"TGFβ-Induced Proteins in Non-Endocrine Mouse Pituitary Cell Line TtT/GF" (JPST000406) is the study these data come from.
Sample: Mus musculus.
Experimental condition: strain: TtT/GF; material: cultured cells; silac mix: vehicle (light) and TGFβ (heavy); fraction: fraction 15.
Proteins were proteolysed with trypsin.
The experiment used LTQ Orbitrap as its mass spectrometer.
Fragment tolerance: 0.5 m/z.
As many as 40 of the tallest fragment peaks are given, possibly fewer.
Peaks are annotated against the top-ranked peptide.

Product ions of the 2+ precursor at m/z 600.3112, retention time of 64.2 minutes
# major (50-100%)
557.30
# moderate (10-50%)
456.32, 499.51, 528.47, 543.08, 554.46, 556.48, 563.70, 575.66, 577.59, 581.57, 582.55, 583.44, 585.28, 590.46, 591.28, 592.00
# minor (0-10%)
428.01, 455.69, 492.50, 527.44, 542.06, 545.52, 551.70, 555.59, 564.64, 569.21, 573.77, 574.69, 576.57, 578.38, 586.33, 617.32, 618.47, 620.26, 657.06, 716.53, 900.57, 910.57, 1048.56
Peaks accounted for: y9++ (499.51), y10++ (543.08), precursor-H2O++ (591.28), y6 (716.53), b9 (900.57), y8 (910.57)
Likeliest peptide: DSSGHVGFIFK[+6.0201], 0.99
Molecular formula: C49[13C]6H80N14O16; Monoisotopic mass: 1198.6078 Da; Precursor mass error: +0.0 ppm; Intensity explained: 16%; Bond coverage: 5 of 10; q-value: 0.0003; Protein match: Syntenin-1 (Sdcbp, O08992); Position in protein: 205-215; Organism: Mus musculus; Stretches of unproven order: G4-H5, V6-I9, F10-K11